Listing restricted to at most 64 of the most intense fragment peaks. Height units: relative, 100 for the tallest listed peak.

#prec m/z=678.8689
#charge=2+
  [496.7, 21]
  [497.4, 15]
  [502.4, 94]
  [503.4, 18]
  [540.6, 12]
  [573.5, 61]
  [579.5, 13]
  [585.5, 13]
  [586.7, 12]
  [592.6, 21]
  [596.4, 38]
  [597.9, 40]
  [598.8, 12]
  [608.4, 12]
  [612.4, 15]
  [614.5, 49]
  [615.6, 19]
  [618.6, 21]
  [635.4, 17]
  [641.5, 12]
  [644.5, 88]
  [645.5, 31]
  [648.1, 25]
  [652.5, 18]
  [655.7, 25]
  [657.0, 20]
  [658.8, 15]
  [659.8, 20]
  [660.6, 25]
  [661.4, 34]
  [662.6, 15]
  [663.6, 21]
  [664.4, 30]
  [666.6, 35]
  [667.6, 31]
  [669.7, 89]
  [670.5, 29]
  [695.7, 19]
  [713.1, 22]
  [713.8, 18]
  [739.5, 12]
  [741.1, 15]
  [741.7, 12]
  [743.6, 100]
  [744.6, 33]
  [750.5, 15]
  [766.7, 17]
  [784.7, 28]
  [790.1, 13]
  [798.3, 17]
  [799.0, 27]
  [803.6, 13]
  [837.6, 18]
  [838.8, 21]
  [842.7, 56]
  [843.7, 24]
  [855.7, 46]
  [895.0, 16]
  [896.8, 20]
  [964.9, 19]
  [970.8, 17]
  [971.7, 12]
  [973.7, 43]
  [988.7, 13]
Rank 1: EGSLQVVAAPMVR (very strong)
Modifications: none
Molecular formula: C58H101N17O18S
Calculated monoisotopic mass: 1355.7231 Da
Precursor error: +0.1 ppm
Explained intensity: 46%
Measured neutral mass: 1355.723 Da
Interpreted peaks:
- 502.4: y4
- 503.4: y4 13C
- 573.5: y5
- 596.4: b6-H2O
- 614.5: b6
- 615.6: b6 13C
- 644.5: y6
- 645.5: y6 13C
- 669.7: p-H2O++
- 743.6: y7
- 744.6: y7 13C
- 837.6: b9-H2O
- 842.7: y8
- 843.7: y8 13C
- 855.7: b9
- 970.8: y9
- 971.7: y9 13C

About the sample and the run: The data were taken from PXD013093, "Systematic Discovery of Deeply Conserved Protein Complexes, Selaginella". This sample is of Selaginella moellendorffii origin. Conditions of this sample: run type: fraction series; material: green tissue; extract: native protein extract, size exclusion chromatography; fraction: SEC fraction 30. Proteins were cut into peptides with trypsin. Mass spectrometer: Orbitrap Fusion Lumos. Fragment tolerance: 0.5 m/z.